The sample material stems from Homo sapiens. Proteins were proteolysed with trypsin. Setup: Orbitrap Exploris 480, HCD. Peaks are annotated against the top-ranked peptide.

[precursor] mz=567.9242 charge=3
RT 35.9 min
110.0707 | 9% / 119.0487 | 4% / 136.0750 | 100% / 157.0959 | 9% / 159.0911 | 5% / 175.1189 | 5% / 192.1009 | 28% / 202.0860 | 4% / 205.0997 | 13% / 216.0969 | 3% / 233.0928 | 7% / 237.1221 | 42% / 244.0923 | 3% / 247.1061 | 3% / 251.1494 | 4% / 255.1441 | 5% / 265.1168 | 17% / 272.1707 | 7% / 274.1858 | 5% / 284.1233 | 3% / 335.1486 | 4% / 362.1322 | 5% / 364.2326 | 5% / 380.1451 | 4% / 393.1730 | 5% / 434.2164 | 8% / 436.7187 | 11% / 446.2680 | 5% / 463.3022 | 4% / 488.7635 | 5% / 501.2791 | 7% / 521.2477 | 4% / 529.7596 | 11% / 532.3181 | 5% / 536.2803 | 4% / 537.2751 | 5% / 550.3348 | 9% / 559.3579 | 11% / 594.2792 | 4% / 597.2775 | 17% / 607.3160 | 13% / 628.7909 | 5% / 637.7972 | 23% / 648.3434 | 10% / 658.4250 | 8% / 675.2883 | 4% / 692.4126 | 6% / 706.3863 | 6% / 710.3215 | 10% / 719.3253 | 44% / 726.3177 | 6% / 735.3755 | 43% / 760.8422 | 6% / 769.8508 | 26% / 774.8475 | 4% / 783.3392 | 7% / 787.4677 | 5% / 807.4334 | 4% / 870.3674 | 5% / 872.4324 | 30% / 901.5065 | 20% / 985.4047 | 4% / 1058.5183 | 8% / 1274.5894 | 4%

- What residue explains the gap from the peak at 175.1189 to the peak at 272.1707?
  The two peaks differ by 97.0518; this matches proline (P), residue mass 97.0528.

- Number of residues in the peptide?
  Peptide length = 13 residues.

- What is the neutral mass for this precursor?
  Subtract 1.00728 from the m/z and multiply the result by 3: 1700.751 Da.

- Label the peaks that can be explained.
  136.0750 immonium Y, 719.3253 y11^2+, 735.3755 y6, 237.1221 a2, 872.4324 y7, 769.8508 y12^2+, 637.7972 y10^2+, 265.1168 b2, 529.7596 y8^2+, 436.7187 y7^2+, 710.3215 y11-H2O^2+, 648.3434 y5, 110.0707 immonium H, 1058.5183 y8, 501.2791 y4, 272.1707 y2, 760.8422 y12-H2O^2+, 159.0911 immonium W, 362.1322 internal YSE-H2O, 175.1189 y1, 255.1441 y2-NH3, 628.7909 y10-H2O^2+, 594.2792 y9^2+, 521.2477 y8-NH3^2+, 380.1451 internal YSE, 1274.5894 y10, 247.1061 b2-H2O

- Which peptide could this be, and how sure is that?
  YTYSEWHSFTQPR
Confidence: 99%
Competing matches: n/a
Probably co-isolated: LHLVSPADSGEYVC[Carbamidomethyl]R, charge 3, m/z 568.28; its peaks: 251.1494 b2, 335.1486 y2, 364.2326 b3, 434.2164 y3, 463.3022 b4, 550.3348 b5, 597.2775 y4, 726.3177 y5, 783.3392 y6, 870.3674 y7, 985.4047 y8